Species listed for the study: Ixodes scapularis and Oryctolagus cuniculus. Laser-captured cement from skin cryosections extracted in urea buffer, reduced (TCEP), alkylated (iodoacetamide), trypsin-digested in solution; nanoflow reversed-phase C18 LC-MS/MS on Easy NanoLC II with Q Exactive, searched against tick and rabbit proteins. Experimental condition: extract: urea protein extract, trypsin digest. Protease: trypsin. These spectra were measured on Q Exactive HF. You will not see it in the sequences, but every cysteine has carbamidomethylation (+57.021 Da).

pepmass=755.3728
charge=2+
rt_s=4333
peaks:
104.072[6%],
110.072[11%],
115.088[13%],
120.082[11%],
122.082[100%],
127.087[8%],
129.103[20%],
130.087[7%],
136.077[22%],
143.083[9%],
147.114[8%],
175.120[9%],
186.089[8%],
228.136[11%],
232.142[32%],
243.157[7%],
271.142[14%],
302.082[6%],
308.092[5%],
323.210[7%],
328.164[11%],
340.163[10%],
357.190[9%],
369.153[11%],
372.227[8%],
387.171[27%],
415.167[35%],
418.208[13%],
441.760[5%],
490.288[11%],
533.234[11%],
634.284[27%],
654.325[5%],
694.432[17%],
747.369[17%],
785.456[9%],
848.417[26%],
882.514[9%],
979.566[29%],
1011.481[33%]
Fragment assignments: 175.120 -> y1 +R, 232.142 -> y2 +G, 418.208 -> y4 +AD, 533.234 -> y5 +D, 634.284 -> y6 +T, 747.369 -> y7 +L, 372.227 -> int KVGS, 136.077 -> Imm-Y
Hits:
  GNKVGSYGLTDADGR (80%)
Precursor neutral mass: 1508.731 Da